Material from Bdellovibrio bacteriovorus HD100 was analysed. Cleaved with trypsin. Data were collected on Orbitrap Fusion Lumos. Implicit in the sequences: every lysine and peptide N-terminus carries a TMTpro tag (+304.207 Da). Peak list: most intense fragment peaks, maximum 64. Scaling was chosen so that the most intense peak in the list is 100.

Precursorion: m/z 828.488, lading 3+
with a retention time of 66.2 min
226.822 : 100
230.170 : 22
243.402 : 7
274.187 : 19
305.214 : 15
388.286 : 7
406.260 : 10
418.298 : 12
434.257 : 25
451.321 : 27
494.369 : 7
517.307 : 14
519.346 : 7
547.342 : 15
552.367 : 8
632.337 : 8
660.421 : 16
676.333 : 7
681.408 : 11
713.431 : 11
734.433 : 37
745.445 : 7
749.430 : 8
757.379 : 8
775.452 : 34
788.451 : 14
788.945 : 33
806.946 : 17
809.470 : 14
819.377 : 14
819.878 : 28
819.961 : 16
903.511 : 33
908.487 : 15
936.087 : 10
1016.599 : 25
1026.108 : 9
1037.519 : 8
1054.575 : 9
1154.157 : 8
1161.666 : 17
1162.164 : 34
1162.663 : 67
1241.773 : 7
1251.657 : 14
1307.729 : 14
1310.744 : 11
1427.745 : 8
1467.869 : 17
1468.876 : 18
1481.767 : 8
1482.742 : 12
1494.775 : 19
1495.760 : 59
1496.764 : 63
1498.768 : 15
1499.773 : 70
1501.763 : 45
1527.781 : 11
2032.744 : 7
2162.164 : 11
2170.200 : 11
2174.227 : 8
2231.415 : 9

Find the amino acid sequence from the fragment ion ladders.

Precursor neutral mass is 2482.442 Da (m/z 828.488, charge state 3+).

In the y series, reading runs from the C-terminus and begins at water plus a proton (19.018):
y1 451.321: +432.303 = K(+304.21)
y2 552.367: +101.046 = T
y3 681.408: +129.041 = E
y4 809.470: +128.062 = Q
y5 1241.773: +432.303 = K(+304.21)
y7 1467.869: +226.096 = perhaps E + P (order unknown)
From the final y ion to the full peptide (MH+): 1015.58 = a gap, left open

b series, read from the N-terminus, starting from a proton (1.007):
b1 434.257: +433.250 = E with the terminal +304.21
b2 547.342: +113.085 = L/I
b3 660.421: +113.079 = L/I
b4 775.452: +115.031 = D
b5 903.511: +128.059 = Q
b6 1016.599: +113.088 = L/I

So far the sequence reads ELLDQL<226.096>KQETK, with masses in place of the unread parts. L = Leu or Ile.

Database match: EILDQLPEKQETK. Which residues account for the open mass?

- PE: calculated 226.095, observed 226.096
The peptide's calculated mass is 2482.446 Da.

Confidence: confident, 99%
Peak annotations:
mz,ion
451.321,y1+
552.367,y2+
681.408,y3+
809.470,y4+
1241.773,y5+
1467.869,y7+
734.433,y7++
434.257,b1+
547.342,b2+
660.421,b3+
775.452,b4+
903.511,b5+
1016.599,b6+
406.260,a1+
519.346,a2+
305.214,intact tag
1468.876,y7+ M+1